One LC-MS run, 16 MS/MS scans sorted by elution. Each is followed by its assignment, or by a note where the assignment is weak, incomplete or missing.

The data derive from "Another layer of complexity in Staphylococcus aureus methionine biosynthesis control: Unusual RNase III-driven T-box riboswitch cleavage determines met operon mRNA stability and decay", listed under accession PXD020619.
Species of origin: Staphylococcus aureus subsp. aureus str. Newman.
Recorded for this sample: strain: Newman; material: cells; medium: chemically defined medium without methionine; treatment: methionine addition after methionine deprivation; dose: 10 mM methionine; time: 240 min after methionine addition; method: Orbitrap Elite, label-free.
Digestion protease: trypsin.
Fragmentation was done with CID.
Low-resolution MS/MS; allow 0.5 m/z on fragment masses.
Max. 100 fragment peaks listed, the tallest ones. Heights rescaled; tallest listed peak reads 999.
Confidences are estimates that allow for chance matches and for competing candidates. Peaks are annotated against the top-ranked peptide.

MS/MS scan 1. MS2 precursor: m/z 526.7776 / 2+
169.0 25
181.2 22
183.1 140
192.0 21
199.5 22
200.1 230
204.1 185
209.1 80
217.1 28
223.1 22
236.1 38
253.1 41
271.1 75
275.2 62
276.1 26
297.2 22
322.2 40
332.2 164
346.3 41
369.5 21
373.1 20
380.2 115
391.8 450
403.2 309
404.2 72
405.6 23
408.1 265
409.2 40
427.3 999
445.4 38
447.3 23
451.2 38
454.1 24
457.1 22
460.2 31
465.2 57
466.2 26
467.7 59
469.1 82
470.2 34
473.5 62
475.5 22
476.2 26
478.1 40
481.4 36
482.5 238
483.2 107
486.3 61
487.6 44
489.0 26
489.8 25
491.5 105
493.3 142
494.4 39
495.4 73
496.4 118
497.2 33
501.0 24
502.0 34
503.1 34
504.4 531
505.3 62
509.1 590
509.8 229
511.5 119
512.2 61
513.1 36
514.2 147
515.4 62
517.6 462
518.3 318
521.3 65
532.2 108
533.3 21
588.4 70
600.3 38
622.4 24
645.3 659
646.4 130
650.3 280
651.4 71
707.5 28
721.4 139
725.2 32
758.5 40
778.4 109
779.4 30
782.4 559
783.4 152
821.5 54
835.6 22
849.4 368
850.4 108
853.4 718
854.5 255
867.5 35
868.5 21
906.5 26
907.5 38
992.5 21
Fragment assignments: nothing assigned
Sequence: not identified

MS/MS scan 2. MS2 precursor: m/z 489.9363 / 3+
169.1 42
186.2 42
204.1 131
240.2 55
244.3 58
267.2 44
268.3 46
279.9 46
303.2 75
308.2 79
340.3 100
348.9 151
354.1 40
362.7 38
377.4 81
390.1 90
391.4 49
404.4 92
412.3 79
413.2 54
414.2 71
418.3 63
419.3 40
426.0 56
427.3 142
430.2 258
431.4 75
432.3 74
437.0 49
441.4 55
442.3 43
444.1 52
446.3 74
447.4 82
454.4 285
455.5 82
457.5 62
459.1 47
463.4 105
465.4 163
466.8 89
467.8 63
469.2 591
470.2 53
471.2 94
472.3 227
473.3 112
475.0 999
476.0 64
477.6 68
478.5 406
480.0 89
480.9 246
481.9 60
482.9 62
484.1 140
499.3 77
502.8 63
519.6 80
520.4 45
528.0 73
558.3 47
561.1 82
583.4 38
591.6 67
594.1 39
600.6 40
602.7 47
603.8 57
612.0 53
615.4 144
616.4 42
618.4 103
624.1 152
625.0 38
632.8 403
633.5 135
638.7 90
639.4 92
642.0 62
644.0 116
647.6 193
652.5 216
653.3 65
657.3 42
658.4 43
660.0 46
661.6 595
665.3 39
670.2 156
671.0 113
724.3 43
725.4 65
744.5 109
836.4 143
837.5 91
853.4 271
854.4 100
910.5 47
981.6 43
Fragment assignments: nothing assigned
Sequence: unknown

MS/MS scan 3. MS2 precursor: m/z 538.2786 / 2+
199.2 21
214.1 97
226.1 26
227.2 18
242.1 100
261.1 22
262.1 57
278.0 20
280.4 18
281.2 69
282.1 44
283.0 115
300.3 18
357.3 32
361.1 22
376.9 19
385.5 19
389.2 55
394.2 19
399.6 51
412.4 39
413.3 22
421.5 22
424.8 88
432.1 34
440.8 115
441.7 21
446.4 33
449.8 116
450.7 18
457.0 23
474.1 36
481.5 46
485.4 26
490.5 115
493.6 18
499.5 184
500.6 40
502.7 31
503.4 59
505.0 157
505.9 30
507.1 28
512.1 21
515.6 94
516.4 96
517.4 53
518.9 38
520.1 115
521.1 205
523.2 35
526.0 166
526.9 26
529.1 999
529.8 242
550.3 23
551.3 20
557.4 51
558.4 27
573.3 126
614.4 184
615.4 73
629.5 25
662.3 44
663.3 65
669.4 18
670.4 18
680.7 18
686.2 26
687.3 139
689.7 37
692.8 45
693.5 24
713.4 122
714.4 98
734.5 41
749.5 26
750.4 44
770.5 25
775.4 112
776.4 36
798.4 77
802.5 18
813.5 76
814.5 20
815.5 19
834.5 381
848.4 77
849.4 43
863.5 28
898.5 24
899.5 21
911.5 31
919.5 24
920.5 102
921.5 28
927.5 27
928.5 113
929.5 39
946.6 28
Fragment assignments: 214.1 (a2), 242.1 (b2), 261.1 (y2), 361.1 (a3), 529.1 (parent-H2O++), 573.3 (y5), 687.3 (y6 or b6), 798.4 (b7-NH3), 834.5 (y7), 911.5 (b8-H2O)
Sequence: (+57.02)-ALFNPSQNK, probability 0.65

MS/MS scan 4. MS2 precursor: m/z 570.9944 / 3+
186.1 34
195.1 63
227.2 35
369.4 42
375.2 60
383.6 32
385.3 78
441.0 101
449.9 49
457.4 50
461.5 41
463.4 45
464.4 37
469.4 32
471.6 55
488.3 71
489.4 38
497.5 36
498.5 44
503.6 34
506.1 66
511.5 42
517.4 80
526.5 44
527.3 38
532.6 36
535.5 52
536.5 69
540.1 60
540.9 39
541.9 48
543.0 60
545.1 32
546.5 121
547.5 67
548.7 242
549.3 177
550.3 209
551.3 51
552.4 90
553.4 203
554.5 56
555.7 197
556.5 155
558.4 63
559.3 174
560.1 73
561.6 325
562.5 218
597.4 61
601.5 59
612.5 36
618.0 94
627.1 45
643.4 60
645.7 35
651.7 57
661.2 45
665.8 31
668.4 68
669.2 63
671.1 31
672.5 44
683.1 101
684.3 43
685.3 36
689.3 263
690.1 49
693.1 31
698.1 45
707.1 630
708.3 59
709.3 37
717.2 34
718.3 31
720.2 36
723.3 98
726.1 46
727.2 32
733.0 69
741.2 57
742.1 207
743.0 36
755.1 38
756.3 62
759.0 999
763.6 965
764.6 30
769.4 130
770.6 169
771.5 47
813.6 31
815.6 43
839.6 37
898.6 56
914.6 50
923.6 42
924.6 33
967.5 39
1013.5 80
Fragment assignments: 375.2 (y3), 488.3 (y4), 548.7 (y10++), 555.7 (b9++), 601.5 (y5), 618.0 (y11-H2O++), 672.5 (y6), 707.1 (y12++), 763.6 (y13++), 769.4 (y7)
Sequence: K(+57.02)LC(+57.02)RPETPAIIVTR, probability 0.70; alternatively (+57.02)-KLC(+57.02)RPETPAIIVTR, probability 0.20
Localization is not certain.

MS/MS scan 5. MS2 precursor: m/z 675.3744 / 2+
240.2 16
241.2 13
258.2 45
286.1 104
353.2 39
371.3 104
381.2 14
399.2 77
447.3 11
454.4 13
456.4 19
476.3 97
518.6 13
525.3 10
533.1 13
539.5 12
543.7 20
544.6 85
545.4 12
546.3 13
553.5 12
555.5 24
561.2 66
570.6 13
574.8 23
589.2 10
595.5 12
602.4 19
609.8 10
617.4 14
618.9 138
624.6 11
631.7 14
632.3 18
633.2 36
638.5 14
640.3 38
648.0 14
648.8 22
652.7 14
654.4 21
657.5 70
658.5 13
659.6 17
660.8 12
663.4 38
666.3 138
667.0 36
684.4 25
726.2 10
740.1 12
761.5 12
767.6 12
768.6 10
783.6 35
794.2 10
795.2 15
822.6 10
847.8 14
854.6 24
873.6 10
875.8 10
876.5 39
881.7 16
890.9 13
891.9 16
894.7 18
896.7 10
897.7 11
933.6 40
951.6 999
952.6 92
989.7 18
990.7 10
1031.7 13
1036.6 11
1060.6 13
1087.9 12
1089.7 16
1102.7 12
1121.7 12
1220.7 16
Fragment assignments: 258.2 (a3), 286.1 (b3), 371.3 (a4), 399.2 (b4), 476.3 (y9++), 555.5 (y5), 561.2 (y11++), 618.9 (y12++), 684.4 (y6), 783.6 (y7), 854.6 (y8), 876.5 (b9-H2O), 933.6 (y9-H2O), 951.6 (y9), 952.6 (y9 isotope)
Sequence: IN(+0.98)GIPAVEVHATK, probability 0.99
Calculated monoisotopic mass: 1348.7351 Da

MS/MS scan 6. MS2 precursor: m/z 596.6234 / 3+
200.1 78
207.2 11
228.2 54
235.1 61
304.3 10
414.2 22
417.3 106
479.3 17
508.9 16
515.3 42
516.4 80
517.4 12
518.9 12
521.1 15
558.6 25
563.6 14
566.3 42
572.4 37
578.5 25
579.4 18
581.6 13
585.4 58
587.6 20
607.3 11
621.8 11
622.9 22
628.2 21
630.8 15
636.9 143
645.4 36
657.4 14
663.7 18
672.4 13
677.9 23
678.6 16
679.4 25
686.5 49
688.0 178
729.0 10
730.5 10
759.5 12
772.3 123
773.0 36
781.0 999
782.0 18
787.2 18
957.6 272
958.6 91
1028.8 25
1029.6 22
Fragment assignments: 200.1 (a2), 228.2 (b2), 414.2 (b3), 417.3 (y3), 516.4 (y4), 517.4 (y4 isotope), 566.3 (y9++), 572.4 (b9++), 636.9 (b10++), 645.4 (y5), 686.5 (b11++), 688.0 (y11++), 772.3 (b6), 781.0 (y12++)
Sequence: (+57.02)-GLWNEDKENEVIER, probability 0.70

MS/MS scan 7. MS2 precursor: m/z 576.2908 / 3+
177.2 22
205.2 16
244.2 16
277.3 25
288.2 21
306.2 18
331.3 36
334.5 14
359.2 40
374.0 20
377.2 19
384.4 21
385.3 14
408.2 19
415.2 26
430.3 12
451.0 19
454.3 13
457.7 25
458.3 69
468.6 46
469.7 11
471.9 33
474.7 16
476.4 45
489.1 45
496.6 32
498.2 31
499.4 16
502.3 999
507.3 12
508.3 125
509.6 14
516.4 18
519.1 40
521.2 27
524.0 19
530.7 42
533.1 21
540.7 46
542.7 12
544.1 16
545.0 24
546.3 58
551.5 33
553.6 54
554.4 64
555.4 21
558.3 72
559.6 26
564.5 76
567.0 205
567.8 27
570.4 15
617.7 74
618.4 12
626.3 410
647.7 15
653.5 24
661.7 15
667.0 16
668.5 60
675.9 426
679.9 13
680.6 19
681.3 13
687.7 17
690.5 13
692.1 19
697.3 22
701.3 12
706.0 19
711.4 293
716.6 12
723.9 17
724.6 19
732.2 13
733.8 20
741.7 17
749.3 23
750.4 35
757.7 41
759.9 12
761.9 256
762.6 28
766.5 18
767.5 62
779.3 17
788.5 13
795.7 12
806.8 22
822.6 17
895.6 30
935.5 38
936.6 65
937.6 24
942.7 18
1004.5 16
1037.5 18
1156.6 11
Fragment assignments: 177.2 (a2), 458.3 (b5-H2O), 476.4 (b5), 508.3 (y13+++), 553.6 (y4), 626.3 (y10++), 668.5 (y5), 675.9 (y11++), 711.4 (y12++), 750.4 (b7), 761.9 (y13++), 767.5 (y6)
Sequence: GFTAVC(+57.02)NPLVN(+0.98)SYKR, probability 0.90
Calculated monoisotopic mass: 1725.8508 Da

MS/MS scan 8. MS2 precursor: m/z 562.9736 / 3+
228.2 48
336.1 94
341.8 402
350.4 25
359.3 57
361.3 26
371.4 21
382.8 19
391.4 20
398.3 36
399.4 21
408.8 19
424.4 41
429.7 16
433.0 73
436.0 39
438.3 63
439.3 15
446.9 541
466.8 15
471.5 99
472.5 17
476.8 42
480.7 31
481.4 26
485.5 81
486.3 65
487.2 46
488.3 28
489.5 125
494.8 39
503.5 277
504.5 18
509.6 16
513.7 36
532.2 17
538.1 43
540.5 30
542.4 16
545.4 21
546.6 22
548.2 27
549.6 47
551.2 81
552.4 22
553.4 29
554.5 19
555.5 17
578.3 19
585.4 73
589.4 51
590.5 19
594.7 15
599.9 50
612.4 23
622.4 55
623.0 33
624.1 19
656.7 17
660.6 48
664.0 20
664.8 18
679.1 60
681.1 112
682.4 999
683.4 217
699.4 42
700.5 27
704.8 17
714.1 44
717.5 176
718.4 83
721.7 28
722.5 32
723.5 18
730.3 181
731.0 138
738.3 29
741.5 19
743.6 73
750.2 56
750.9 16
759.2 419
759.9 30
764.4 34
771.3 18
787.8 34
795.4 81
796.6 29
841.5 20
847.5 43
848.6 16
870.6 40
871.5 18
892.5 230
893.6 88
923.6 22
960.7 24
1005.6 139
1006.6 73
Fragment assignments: nothing assigned
Sequence: no peptide assigned

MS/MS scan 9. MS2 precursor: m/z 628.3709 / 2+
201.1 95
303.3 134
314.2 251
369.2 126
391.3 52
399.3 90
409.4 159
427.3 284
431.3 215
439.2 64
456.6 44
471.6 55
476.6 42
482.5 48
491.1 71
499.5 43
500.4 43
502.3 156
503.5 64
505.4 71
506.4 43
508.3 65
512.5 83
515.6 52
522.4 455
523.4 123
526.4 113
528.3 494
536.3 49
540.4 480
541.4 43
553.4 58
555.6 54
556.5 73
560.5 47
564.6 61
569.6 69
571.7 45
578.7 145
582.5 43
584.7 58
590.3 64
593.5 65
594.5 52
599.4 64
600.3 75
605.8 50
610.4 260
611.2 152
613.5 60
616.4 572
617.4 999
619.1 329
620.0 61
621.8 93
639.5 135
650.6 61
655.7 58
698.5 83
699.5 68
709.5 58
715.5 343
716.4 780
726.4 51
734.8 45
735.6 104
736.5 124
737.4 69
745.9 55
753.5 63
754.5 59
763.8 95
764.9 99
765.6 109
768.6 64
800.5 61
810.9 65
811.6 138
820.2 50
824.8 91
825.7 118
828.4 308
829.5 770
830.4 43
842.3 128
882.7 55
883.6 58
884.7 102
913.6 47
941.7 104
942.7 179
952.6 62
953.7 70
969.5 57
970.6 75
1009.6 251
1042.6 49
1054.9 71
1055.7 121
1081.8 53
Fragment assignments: 201.1 (b2), 303.3 (y2), 314.2 (b3), 399.3 (a4), 409.4 (b4-H2O), 427.3 (b4), 431.3 (y3), 502.3 (y4), 503.5 (y4 isotope), 512.5 (a5), 522.4 (b5-H2O), 523.4 (b5-H2O isotope), 528.3 (y9++), 540.4 (b5), 541.4 (b5 isotope), 599.4 (y5-H2O), 600.3 (y5-NH3), 617.4 (y5), 619.1 (parent-H2O++), 639.5 (b6), 698.5 (y6-H2O), 716.4 (y6), 736.5 (b7-H2O), 825.7 (b8), 829.5 (y7), 830.4 (y7 isotope), 942.7 (y8), 953.7 (b9), 1055.7 (y9), 1081.8 (b10)
Sequence: TVLILVN(+0.98)AQQR, probability 0.98
Calculated monoisotopic mass: 1254.7296 Da

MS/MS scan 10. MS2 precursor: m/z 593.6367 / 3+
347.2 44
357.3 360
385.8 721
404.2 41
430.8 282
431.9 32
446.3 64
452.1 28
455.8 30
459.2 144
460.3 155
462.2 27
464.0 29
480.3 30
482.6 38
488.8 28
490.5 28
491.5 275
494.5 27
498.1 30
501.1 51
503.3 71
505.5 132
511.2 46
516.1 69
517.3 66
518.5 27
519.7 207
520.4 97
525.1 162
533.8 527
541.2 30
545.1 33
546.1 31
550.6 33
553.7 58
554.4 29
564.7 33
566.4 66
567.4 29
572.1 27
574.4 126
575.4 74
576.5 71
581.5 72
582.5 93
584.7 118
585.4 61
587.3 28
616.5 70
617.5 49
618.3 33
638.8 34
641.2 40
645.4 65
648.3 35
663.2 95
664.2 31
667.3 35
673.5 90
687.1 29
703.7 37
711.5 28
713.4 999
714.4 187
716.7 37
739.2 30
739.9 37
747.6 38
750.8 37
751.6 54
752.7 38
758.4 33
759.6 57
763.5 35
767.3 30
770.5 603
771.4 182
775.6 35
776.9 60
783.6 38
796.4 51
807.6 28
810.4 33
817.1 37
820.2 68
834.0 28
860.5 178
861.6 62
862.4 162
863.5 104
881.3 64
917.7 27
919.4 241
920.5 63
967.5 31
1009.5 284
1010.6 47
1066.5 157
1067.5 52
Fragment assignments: nothing assigned
Sequence: no peptide assigned

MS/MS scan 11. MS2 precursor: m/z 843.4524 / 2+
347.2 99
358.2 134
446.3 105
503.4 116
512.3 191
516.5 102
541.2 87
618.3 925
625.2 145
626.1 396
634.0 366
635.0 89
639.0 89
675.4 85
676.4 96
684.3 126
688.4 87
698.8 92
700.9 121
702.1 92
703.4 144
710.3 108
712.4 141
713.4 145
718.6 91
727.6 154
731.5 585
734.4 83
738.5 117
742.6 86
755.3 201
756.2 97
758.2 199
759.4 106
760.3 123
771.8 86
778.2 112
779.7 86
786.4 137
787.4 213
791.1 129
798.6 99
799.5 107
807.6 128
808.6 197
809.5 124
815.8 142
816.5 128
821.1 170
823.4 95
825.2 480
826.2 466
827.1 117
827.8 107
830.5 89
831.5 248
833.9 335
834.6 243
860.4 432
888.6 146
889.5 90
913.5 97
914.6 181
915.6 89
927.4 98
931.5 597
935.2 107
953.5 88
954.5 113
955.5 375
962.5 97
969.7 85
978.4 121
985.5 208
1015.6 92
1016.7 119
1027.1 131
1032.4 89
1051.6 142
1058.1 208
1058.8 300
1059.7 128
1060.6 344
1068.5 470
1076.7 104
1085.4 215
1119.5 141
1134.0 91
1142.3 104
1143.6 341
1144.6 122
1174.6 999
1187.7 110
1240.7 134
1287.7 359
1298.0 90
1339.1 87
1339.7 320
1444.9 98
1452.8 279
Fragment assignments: 347.2 (y3), 446.3 (y4), 503.4 (y5), 512.3 (b5), 618.3 (y6), 626.1 (b6), 713.4 (y7-H2O), 731.5 (y7), 738.5 (b7-NH3), 755.3 (b7), 756.2 (b7 isotope), 834.6 (parent-H2O++), 860.4 (y8), 931.5 (y9), 955.5 (b9), 1051.6 (b10-NH3), 1060.6 (y10), 1068.5 (b10), 1174.6 (y11), 1240.7 (b12), 1287.7 (y12), 1339.7 (b13), 1452.8 (b14)
Sequence: VADLLNEAELN(+0.98)GVISK, probability 0.98
Calculated monoisotopic mass: 1684.8883 Da

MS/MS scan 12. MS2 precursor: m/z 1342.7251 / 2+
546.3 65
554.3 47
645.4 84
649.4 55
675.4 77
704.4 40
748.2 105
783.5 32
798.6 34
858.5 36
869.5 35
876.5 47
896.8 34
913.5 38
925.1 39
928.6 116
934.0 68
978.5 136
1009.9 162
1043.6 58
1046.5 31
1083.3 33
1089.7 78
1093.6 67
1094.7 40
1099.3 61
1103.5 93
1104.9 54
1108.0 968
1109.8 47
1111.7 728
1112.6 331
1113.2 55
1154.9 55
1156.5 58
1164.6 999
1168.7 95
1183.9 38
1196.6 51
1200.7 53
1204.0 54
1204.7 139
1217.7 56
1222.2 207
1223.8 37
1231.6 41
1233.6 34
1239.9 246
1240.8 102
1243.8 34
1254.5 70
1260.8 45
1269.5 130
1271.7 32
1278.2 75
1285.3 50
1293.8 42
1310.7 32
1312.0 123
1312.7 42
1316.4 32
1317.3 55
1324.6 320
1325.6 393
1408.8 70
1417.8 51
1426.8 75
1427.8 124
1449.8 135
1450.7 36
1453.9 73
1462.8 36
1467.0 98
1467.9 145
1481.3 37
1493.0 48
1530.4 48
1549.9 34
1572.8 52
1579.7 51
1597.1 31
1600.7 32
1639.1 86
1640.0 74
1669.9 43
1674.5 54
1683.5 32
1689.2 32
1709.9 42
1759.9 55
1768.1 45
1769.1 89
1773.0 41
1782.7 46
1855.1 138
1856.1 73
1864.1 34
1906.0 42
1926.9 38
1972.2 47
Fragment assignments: 546.3 (y5), 645.4 (y6), 649.4 (b6-NH3), 869.5 (y8-NH3), 928.6 (y17++), 1009.9 (y18++), 1108.0 (y20++), 1111.7 (b20-H2O++), 1164.6 (y21++), 1168.7 (b21-H2O++), 1200.7 (b11-NH3), 1217.7 (b11), 1222.2 (y22++), 1223.8 (y11-NH3), 1426.8 (b13-H2O), 1427.8 (b13-NH3), 1449.8 (y13-H2O), 1450.7 (y13-H2O isotope), 1467.9 (y13), 1572.8 (b14), 1669.9 (b15), 1769.1 (y16), 1926.9 (b17)
Sequence: QIDIPVYSEGDQVKPQ(+0.98)QIVTNALK, probability 0.30; alternatively QIDIPVYSEGDQVKPQQ(+0.98)IVTNALK, probability 0.30; alternatively QIDIPVYSEGDQVKPQQIVTNALK via the M+1 peak, probability 0.25
The extra dalton could be deamidation or an isotope peak.

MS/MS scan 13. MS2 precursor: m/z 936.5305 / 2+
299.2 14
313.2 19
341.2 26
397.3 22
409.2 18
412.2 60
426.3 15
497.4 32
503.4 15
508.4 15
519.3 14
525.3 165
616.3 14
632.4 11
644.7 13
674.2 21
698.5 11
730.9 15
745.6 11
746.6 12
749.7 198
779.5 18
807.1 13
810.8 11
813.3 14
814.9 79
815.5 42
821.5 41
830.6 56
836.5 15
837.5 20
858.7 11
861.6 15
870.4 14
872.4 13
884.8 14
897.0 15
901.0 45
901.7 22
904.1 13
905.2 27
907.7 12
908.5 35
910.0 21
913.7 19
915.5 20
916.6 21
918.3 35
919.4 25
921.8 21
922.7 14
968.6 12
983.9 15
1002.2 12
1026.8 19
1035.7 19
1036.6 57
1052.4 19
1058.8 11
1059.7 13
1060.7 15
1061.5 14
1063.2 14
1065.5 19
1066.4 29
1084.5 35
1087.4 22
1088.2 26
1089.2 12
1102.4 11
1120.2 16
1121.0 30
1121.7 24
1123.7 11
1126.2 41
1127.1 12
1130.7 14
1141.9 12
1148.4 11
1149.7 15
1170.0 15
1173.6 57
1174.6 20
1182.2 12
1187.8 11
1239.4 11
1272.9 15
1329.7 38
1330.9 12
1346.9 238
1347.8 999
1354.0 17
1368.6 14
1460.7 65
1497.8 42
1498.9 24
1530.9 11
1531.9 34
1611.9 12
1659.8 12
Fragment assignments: 341.2 (b3), 412.2 (b4), 497.4 (a5), 525.3 (b5), 821.5 (y15-H2O++), 830.6 (y15++), 908.5 (y8), 1036.6 (y9), 1329.7 (y12-H2O), 1330.9 (y12-H2O isotope), 1347.8 (y12), 1460.7 (y13), 1531.9 (y14)
Sequence: IVQALPTIQYIIEQ(+0.98)GGK, probability 0.95
Calculated monoisotopic mass: 1871.0404 Da

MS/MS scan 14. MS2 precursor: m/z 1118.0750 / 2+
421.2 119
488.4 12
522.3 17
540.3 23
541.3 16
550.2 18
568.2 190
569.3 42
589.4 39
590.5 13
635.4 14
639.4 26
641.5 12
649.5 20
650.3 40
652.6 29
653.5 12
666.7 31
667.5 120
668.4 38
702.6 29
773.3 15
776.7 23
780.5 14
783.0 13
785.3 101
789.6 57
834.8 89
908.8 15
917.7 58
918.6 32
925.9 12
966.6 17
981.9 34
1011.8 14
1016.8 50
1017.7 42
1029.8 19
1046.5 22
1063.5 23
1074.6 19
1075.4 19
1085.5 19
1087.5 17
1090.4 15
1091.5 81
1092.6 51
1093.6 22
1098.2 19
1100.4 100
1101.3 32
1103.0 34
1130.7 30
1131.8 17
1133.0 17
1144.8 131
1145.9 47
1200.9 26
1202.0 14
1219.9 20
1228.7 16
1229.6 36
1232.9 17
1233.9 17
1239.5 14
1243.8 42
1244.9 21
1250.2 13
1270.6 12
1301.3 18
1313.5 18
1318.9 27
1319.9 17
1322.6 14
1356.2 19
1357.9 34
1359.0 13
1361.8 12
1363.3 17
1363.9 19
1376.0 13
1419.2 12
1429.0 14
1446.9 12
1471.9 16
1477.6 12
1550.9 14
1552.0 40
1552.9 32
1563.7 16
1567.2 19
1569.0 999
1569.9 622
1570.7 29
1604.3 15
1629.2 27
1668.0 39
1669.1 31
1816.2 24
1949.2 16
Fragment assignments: 421.2 (b3), 540.3 (a4), 568.2 (b4), 569.3 (b4 isotope), 589.4 (y5), 590.5 (y5 isotope), 639.4 (a5), 649.5 (b5-H2O), 667.5 (b5), 668.4 (b5 isotope), 702.6 (y6), 785.3 (y14++), 789.6 (y7), 834.8 (y15++), 917.7 (y8), 918.6 (y8 isotope), 981.9 (y17++), 1016.8 (y9), 1091.5 (b9), 1092.6 (b9 isotope), 1144.8 (y10), 1145.9 (y10 isotope), 1243.8 (y11), 1244.9 (y11 isotope), 1318.9 (b11), 1319.9 (b11 isotope), 1357.9 (y12), 1359.0 (y12 isotope), 1552.0 (y14-NH3), 1552.9 (y14-NH3 isotope), 1569.0 (y14), 1569.9 (y14 isotope), 1668.0 (y15), 1669.1 (y15 isotope)
Sequence: (+57.02)-TDFFVPNNVQVQSLTEAIR, probability 0.65; alternatively TD(+57.02)FFVPNNVQVQSLTEAIR, probability 0.05
Localization is not certain.

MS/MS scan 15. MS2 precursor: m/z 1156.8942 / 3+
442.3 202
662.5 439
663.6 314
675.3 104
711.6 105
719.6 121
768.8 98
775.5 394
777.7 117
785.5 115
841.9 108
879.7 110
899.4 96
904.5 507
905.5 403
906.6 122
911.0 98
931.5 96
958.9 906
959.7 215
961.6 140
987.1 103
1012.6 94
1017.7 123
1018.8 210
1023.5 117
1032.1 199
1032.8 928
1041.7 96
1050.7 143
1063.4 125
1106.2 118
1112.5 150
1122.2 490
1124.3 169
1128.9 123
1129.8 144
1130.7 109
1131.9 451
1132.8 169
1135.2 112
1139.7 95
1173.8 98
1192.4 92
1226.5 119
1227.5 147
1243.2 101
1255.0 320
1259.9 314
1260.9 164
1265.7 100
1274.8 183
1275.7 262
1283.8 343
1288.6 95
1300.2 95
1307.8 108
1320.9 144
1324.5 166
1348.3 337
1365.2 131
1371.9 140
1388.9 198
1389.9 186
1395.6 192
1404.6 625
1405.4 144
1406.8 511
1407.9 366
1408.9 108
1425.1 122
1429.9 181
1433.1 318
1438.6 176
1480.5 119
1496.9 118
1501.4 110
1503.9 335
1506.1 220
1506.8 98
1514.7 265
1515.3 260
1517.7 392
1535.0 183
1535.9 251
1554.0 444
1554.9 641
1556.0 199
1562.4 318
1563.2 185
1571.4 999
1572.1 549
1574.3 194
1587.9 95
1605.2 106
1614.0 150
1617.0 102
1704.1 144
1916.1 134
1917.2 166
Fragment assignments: 442.3 (y4), 662.5 (y6), 775.5 (y7), 777.7 (b13++), 904.5 (y8), 958.9 (y18++), 961.6 (b8), 1017.7 (y9), 1032.1 (y19++ or b18-H2O++), 1129.8 (b10-H2O), 1130.7 (b10-H2O isotope), 1131.9 (y10), 1132.8 (y10 isotope), 1255.0 (y23++), 1259.9 (y12), 1260.9 (y12 isotope), 1307.8 (b11), 1371.9 (y13-NH3), 1388.9 (y13), 1389.9 (y13 isotope), 1404.6 (b25++), 1406.8 (b12), 1407.9 (b12 isotope), 1433.1 (b26++), 1503.9 (y14), 1514.7 (b27++), 1535.9 (b13-H2O), 1554.0 (b13), 1617.0 (y15), 1704.1 (y16), 1916.1 (y18), 1917.2 (y18 isotope)
Sequence: (+57.02)-EKSPLEGYSVC(+57.02)VFPDSLDEGANIEIGYLPGR, probability 0.30; alternatively EK(+57.02)SPLEGYSVC(+57.02)VFPDSLDEGANIEIGYLPGR, probability 0.25; alternatively E(+57.02)KSPLEGYSVC(+57.02)VFPDSLDEGANIEIGYLPGR, probability 0.10; alternatively EKSPLE(+57.02)GYSVC(+57.02)VFPDSLDEGANIEIGYLPGR, probability 0.10
Localization is not certain.

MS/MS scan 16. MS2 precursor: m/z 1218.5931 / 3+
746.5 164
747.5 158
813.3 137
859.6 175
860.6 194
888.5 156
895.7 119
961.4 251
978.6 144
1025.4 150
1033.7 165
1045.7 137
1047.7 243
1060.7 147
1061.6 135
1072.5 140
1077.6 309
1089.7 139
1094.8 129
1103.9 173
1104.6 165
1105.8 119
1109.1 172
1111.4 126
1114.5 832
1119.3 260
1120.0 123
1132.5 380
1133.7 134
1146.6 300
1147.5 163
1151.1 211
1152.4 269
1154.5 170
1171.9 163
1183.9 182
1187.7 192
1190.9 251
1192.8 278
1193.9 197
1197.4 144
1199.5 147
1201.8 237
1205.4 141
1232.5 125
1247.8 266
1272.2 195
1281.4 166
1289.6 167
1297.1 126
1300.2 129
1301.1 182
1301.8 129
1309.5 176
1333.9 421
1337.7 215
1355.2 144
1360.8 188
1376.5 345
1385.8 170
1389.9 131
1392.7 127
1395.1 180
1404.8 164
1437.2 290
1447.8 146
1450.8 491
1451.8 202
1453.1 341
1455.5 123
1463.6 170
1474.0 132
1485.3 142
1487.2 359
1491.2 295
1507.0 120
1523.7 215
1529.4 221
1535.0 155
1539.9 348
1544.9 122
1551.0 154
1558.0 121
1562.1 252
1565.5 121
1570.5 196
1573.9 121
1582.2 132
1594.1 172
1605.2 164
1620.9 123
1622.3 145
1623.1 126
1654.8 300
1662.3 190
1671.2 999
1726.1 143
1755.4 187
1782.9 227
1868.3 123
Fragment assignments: nothing assigned
Sequence: no confident match